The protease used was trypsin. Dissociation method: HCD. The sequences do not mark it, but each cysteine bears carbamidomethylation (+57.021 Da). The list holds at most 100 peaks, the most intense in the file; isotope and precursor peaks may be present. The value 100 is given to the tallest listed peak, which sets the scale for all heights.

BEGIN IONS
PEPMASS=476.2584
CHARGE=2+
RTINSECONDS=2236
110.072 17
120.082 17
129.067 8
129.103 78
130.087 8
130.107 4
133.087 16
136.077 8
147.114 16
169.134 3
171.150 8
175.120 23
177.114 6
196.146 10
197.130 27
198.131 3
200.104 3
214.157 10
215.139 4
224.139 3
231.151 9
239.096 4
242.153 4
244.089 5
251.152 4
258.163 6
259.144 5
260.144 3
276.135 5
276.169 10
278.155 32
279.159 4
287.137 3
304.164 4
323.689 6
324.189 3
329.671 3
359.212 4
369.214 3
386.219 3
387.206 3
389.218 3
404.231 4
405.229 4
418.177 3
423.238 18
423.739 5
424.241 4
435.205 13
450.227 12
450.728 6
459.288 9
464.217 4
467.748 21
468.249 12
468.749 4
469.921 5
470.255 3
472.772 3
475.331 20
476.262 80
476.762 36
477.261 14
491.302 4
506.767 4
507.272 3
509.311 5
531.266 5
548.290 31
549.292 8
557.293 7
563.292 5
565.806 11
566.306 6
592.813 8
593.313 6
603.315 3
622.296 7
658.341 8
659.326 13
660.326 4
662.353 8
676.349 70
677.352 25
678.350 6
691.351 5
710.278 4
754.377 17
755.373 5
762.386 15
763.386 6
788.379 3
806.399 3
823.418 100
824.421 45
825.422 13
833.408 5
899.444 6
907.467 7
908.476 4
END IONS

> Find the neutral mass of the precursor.
Neutral mass: 950.502 Da; formula: (m/z − 1.00728) × 2.

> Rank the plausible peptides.
KFQLMER
Assignment confidence: confident
Lower-ranked matches: none

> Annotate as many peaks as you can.
823.418 is y6 | 476.262 is p++ | 676.349 is y5 | 824.421 is y6 M+1 | 476.762 is p++ M+1 | 548.290 is y4 | 677.352 is y5 M+1 | 175.120 is y1 | 467.748 is p-NH3++ | 120.082 is Imm-F | 477.261 is p++ M+2 | 435.205 is y3 | 659.326 is y5-NH3 | 825.422 is y6 M+2 | 468.249 is p-NH3++ M+1 | 276.169 is b2 | 549.292 is y4 M+1 | 658.341 is y5-H2O | 678.350 is y5 M+2 | 258.163 is b2-H2O | 259.144 is b2-NH3 | 531.266 is y4-NH3 | 660.326 is y5-NH3 M+1 | 404.231 is b3 | 304.164 is y2 | 468.749 is p-NH3++ M+2 | 389.218 is internal-FQL | 386.219 is b3-H2O | 387.206 is b3-NH3 | 806.399 is y6-NH3 | 329.671 is y5-H2O++ | 287.137 is y2-NH3 | 418.177 is y3-NH3

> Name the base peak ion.
At m/z 823.418: y6, corresponding to the last 6 residues (FQLMER), charge 1+.

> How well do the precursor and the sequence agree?
Computed m/z 476.2577, giving +1.5 ppm error.